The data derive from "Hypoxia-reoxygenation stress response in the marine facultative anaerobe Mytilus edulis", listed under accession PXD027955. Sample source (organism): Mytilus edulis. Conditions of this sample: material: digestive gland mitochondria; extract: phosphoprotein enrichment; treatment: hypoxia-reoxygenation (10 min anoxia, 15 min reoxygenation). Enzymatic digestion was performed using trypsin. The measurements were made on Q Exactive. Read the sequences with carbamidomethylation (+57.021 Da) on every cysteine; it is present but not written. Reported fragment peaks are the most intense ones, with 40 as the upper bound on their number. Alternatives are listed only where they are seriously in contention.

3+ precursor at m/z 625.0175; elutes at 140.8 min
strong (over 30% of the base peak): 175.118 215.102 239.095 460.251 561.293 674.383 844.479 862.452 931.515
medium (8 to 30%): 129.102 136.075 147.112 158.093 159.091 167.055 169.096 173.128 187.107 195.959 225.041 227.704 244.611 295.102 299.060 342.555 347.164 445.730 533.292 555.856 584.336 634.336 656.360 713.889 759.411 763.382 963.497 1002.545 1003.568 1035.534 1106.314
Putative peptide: AGKDLVSSLASGLLTIGDR
Posterior probability: 99%
Molecular formula: C80H141N23O28
Precursor error: -0.5 ppm
Intensity explained: 50%
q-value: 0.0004
Protein: ATP citrate synthase (MEDL_46335, A0A8S3TIU1)
Measured neutral mass: 1872.031 Da
Ions assigned: y1-NH3 (158.093); int. VS-H2O (169.096); y1 (175.118); int. VS (187.107); y3 (347.164); y4 (460.251); y5 (561.293); b6 (584.336); y6-H2O (656.360); y6 (674.383); y8 (844.479); y9 (931.515); y10 (1002.545)